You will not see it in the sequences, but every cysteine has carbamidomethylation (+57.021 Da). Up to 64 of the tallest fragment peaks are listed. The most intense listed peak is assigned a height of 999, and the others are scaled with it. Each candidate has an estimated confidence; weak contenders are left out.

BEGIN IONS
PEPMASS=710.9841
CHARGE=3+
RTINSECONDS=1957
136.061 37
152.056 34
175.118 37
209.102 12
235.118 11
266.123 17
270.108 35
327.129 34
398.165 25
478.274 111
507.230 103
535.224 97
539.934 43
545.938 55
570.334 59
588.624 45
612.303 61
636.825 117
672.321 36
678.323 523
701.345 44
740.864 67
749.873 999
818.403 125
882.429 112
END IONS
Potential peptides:
* S(+79.97)EAGAHPEGMEGATRPGLQR (confidence 0.90)
Elemental formula: C83H136N29O33PS | Calculated mass: 2129.9314 Da | Precursor error: -0.4 ppm | Backbone bonds with an ion: 9 of 19 | Protein: S-geranylgeranyl-glutathione receptor P2RY8 (P2RY8, Q86VZ1) | Observed mass: 2129.930 Da
Peaks accounted for: 175.118 [y1], 209.102 [int AH], 235.118 [int HP], 266.123 [int GAH], 270.108 [b3-H3PO4], 327.129 [b4-H3PO4], 398.165 [b5-H3PO4], 478.274 [y9++], 535.224 [b6-H3PO4], 570.334 [y5], 588.624 [y17+++], 612.303 [y18+++], 636.825 [y12++], 678.323 [p-H3PO4+++], 701.345 [y13++], 740.864 [y14-H2O++], 749.873 [y14++], 818.403 [y15++], 882.429 [y17++]

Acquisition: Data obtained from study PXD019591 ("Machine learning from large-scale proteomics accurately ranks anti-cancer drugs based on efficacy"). Source organism: Homo sapiens. Conditions of this sample: material: cancer cell line. The protease here was trypsin. Data were collected on Q Exactive Plus.